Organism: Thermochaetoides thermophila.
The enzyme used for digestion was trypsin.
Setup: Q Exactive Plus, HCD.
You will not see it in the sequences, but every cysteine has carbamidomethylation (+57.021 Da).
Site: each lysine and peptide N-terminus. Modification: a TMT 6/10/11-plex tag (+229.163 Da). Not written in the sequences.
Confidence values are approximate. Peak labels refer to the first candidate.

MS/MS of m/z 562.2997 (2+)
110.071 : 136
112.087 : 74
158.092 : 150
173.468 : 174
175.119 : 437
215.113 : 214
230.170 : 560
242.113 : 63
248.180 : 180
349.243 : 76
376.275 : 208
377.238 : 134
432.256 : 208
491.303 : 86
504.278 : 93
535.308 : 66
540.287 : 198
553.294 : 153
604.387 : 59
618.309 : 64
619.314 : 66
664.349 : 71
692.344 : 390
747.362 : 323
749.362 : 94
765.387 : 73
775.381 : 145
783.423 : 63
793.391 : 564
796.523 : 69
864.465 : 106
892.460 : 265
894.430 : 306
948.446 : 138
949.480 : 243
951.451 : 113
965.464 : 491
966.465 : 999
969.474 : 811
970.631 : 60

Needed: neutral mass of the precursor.
1122.585 Da = 2 × (m/z − 1.00728).

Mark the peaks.
112.087 is immonium R-NH3 | 158.092 is y1-NH3 | 175.119 is y1 | 215.113 is y2-NH3 | 230.170 is tag ion | 349.243 is a1 | 377.238 is b1 | 432.256 is y4 | 535.308 is a3 | 553.294 is parent-H2O^2+ | 664.349 is a4 | 692.344 is b4 | 747.362 is y7 | 775.381 is b5-H2O | 793.391 is b5 | 864.465 is a6 | 892.460 is b6 | 949.480 is b7

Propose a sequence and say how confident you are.
FGEETVGR [98%]

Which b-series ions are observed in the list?
b1, b4, b5, b6 and b7.

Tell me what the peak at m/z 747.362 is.
m/z 747.362 is assigned as y7, that is, the last 7 residues (GEETVGR), charge 1+.

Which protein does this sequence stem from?
3-oxo-5-alpha-steroid 4-dehydrogenase-like protein (CTHT_0001600, G0RZ39, Chaetomium thermophilum), residues 286 to 293.